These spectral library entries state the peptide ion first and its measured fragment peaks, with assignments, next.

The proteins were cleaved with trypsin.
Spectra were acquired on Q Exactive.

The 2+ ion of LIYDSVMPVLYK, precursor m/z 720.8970
104.053	6	imm. M
120.082	16	?
129.103	21	y1-H2O
130.065	10	?
130.087	7	y1-NH3
136.076	74	imm. Y
147.113	17	y1
159.092	16	?
169.134	18	int(PV-CO)
175.119	8	?
185.166	13	int(VL-CO)
187.144	11	?
197.129	37	int(PV)
199.181	100	a2
213.160	31	int(VL)
215.139	14	?
227.176	26	b2
233.092	7	?
249.161	10	?
279.098	13	int(YD)
284.124	8	int(DSV-H2O)
296.198	8	?
302.135	6	int(DSV)
310.176	17	y2
310.213	35	int(PVL)
328.169	14	int(VMP)
348.121	11	int(YDS-H2O)
366.129	11	int(YDS)
409.281	17	?
423.259	17	y3
427.294	6	?
441.254	5	int(MPVL)
447.188	8	?
473.276	8	int(PVLY)
619.382	45	y5
703.395	16	?
750.430	14	y6
818.425	5	?
936.527	7	y8
1214.611	12	y10
Match confidence: 0.99

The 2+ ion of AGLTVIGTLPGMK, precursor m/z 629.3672
120.081	52	?
129.103	15	y1-H2O
130.087	10	y1-NH3
136.076	6	?
143.118	5	int(GL-CO)
147.113	15	y1
155.082	12	int(PG)
171.113	5	int(GL)
173.129	14	int(TV-CO)
175.120	6	?
177.103	6	?
183.113	7	int(TV-H2O)
197.129	10	int(LT-H2O)
201.124	9	int(TV)
205.098	5	?
207.099	4	?
215.140	7	int(LT)
233.166	10	?
242.151	9	b3
249.124	7	?
254.151	21	int(GLT-H2O)
272.161	11	int(GLT)
277.119	4	?
278.154	7	y2
286.123	9	int(PGM)
296.198	6	?
311.172	9	?
325.188	25	b4-H2O
335.176	7	y3
343.198	6	b4
353.220	6	?
396.262	5	?
414.219	4	y4-H2O
424.257	10	b5-H2O
432.229	100	y4
545.319	5	y5
703.382	24	y7
760.396	5	?
816.468	23	y8
915.536	6	y9
Match confidence: 0.99